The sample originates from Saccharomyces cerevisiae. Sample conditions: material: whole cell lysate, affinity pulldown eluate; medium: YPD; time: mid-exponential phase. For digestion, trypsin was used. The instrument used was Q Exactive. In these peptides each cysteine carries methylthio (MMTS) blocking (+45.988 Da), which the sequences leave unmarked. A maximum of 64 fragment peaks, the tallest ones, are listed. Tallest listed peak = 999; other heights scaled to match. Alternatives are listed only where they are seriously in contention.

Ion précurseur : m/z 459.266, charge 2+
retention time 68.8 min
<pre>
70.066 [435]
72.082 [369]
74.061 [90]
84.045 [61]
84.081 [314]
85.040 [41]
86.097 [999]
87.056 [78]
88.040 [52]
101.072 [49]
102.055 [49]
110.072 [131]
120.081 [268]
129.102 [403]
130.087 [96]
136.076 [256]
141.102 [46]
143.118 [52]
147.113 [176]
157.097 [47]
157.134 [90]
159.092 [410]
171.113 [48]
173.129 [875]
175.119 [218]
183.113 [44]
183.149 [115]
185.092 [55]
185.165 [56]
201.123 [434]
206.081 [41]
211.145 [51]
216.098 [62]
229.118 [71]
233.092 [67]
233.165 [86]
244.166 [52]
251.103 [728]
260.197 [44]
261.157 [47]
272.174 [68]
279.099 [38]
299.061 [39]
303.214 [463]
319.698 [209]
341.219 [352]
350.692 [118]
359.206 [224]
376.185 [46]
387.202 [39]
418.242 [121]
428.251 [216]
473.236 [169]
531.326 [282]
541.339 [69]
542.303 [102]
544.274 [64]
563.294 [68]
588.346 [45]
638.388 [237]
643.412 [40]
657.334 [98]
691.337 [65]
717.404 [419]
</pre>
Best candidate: SLWLDKR (prob. 0.90)
Elemental formula: C42H68N12O11
Theoretical neutral mass: 916.5131 Da
Matched intensity: 45%
Cleavages seen: 5 of 6
Labelled peaks:
immonium K-NH3: 84.081
immonium L/I: 86.097
immonium D: 88.040
immonium W: 159.092
a2: 173.129
y1: 175.119
b2-H2O: 183.113
b2: 201.123
internal LD: 229.118
y2: 303.214
y5-NH3^2+: 350.692
y5^2+: 359.206
b3: 387.202
y3: 418.242
y4: 531.326
y5: 717.404